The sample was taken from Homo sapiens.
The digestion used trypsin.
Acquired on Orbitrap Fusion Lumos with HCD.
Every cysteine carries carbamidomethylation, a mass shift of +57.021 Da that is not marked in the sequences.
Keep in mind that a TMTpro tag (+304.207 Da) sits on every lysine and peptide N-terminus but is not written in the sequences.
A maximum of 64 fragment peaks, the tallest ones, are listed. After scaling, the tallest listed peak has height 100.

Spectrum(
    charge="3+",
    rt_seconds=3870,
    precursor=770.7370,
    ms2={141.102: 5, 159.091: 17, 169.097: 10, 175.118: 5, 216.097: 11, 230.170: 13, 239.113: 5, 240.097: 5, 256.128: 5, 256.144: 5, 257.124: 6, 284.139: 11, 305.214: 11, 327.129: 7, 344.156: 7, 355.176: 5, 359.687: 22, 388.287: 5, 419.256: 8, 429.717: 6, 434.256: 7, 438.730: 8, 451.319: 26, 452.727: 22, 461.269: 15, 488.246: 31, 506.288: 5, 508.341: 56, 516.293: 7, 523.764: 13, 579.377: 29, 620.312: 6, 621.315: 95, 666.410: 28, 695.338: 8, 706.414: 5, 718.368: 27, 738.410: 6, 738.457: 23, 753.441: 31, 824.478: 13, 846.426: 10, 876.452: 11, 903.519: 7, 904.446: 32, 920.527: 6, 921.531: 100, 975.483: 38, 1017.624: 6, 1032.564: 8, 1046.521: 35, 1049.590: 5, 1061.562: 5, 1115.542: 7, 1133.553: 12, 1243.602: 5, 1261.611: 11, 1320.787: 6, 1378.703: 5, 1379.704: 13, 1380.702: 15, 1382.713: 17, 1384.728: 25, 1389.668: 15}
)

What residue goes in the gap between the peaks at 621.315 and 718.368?
Observed 97.053, residue mass 97.053, matched to proline (P).

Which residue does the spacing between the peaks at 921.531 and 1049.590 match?
The peaks are 128.059 apart, matching glutamine (Q) with residue mass 128.059.

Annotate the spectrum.
921.53 -> y7, 621.32 -> b3, 508.34 -> y2, 975.48 -> b6, 1046.52 -> b7, 904.45 -> b5, 753.44 -> y5, 579.38 -> y3, 666.41 -> y4, 718.37 -> b4, 451.32 -> y1, 159.09 -> imm. W, 1389.67 -> b10, 461.27 -> y7^2+, 824.48 -> y6, 1133.55 -> b8, 876.45 -> a5, 1261.61 -> b9, 284.14 -> int(PW), 216.10 -> int(SQ), 305.21 -> intact tag, 169.10 -> int(PA), 1032.56 -> y8-NH3, 419.26 -> b1, 1115.54 -> b8-H2O, 344.16 -> int(SQQ), 903.52 -> y7-H2O, 516.29 -> y8-H2O^2+, 257.12 -> int(QQ), 141.10 -> int(PA-CO), 256.13 -> int(PAS), 355.18 -> int(PWA), 506.29 -> b2, 1243.60 -> b9-H2O, 1049.59 -> y8, 256.14 -> int(PW-CO)

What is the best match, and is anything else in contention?
1. NSDPWAASQQPASSAGK, probability 0.99